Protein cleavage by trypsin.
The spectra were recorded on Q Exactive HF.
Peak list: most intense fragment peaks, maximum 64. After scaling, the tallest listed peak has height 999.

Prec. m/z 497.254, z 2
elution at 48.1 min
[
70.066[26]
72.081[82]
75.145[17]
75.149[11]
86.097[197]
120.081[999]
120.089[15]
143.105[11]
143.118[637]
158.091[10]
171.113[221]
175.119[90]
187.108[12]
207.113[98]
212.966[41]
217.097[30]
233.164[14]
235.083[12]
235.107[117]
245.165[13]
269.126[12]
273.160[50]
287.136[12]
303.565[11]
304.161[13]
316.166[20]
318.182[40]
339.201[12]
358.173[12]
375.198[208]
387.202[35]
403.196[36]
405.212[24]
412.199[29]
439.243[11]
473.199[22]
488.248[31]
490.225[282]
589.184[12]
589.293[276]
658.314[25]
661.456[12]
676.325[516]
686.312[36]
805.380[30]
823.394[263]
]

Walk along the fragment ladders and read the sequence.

Neutral mass 992.493 Da (precursor m/z 497.254, 2+).

The y-ion series, read from the C-terminus, with a start of 19.018 (water plus a proton):
y1 175.119: +156.101 = R
y2 304.161: +129.042 = E
y3 375.198: +71.037 = A
y4 490.225: +115.027 = D
y5 589.293: +99.068 = V
y6 676.325: +87.032 = S
y7 823.394: +147.069 = F
Subtract the last y ion from the whole peptide (MH+): 170.11 = perhaps A + V, or G + L/I (order unknown)

b ions: N-terminus first, starting mass one proton (1.007):
b2 171.113: +170.106 = perhaps A + V, or G + L/I (order unknown)
b3 318.182: +147.069 = F
b4 405.212: +87.030 = S

Reading, N- to C-terminus: (170.106 Da)FSVDAER (unresolved stretches are given as masses).

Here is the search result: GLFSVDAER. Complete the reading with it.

The gap of 170.106 is GL, calculated 170.106.
Total: 992.493 Da calculated, 992.493 Da from the precursor.

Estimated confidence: 99%
Matched peaks: 175.119: y1, 304.161: y2, 375.198: y3, 490.225: y4, 589.293: y5, 676.325: y6, 823.394: y7, 412.199: y7^2+, 171.113: b2, 318.182: b3, 405.212: b4, 158.091: y1-NH3, 287.136: y2-NH3, 358.173: y3-NH3, 473.199: y4-NH3, 658.314: y6-H2O, 805.380: y7-H2O, 403.196: y7-H2O^2+, 387.202: b4-H2O, 143.118: a2, 488.248: prec-H2O^2+, 187.108: int. SV, 207.113: int. FS-CO, 217.097: int. FS-H2O, 235.107: int. FS, 72.081: Imm-V, 86.097: Imm-L/I, 120.081: Imm-F